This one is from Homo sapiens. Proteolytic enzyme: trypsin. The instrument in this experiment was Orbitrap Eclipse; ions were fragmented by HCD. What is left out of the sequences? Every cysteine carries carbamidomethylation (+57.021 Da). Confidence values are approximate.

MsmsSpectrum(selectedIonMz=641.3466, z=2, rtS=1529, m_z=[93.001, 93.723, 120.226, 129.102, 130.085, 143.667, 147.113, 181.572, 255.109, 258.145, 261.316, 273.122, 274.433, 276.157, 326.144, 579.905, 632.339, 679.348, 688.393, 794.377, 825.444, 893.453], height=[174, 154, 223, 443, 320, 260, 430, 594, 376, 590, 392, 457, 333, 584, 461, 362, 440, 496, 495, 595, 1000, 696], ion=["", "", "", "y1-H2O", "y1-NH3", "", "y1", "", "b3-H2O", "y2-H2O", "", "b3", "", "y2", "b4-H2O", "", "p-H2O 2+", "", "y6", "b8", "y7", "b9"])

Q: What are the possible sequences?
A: GNTALHEAVIEK
ID confidence: 99%

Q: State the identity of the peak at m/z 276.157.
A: Ion y2 is the peak at m/z 276.157: the last 2 residues (EK), charge 1+.

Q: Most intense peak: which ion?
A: Peak m/z 825.444 -> y7: the last 7 residues (HEAVIEK), charge 1+.

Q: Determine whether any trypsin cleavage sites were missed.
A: Count: 0.

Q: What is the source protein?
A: Ankyrin repeat domain-containing protein 27 (ANKRD27, Q96NW4), residues 843 to 854.